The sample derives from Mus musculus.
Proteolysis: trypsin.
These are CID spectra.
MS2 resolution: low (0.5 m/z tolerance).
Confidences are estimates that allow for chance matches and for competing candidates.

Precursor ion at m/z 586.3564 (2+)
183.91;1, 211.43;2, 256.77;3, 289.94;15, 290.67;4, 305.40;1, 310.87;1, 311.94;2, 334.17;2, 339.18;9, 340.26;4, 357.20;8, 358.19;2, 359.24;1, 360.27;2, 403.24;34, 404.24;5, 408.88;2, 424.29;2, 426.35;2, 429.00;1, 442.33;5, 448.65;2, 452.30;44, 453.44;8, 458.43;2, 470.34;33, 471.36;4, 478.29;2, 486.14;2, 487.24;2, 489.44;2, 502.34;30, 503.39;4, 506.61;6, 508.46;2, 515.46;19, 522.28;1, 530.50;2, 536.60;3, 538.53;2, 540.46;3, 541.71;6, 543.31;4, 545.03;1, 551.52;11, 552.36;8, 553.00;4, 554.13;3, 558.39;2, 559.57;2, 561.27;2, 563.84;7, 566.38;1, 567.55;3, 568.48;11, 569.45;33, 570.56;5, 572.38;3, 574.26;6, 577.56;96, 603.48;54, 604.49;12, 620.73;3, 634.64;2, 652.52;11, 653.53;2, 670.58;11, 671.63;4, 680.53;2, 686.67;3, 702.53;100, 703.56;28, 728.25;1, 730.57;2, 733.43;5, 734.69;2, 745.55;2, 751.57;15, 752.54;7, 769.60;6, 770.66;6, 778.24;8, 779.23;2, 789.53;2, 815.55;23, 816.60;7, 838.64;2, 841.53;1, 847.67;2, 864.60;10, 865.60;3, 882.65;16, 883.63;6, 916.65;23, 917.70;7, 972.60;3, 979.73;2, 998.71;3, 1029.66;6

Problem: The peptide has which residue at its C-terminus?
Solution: Arginine [R].

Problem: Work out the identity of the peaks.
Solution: 403.24 = y3 +LDR, 502.34 = y4 +V, 603.48 = y5 +T, 702.53 = y6 +V, 815.55 = y7 +I, 916.65 = y8 +T, 1029.66 = y9 +L, 515.46 = y9++, 357.20 = b4, 470.34 = b5 +I, 569.45 = b6 +V, 670.58 = b7 +T, 769.60 = b8 +V, 882.65 = b9 +L, 339.18 = b4-H2O, 452.30 = b5-H2O, 652.52 = b7-H2O, 751.57 = b8-H2O, 864.60 = b9-H2O, 442.33 = a5, 577.56 = precursor-H2O++, 358.19 = b4 iso1, 404.24 = y3 iso1, 453.44 = b5-H2O iso1, 471.36 = b5 iso1, 503.39 = y4 iso1, 570.56 = b6 iso1, 604.49 = y5 iso1, 653.53 = b7-H2O iso1, 671.63 = b7 iso1, 703.56 = y6 iso1, 752.54 = b8-H2O iso1, 816.60 = y7 iso1, 865.60 = b9-H2O iso1, 883.63 = b9 iso1, 917.70 = y8 iso1

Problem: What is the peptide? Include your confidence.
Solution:
* AALTIVTVLDR (prob. 0.99)

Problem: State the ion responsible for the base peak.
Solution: The annotation at m/z 702.53 is y6, which stands for the last 6 residues (VTVLDR), charge 1+.

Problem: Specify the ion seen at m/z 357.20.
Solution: It is b4 at m/z 357.20: the first 4 residues (AALT), charge 1+.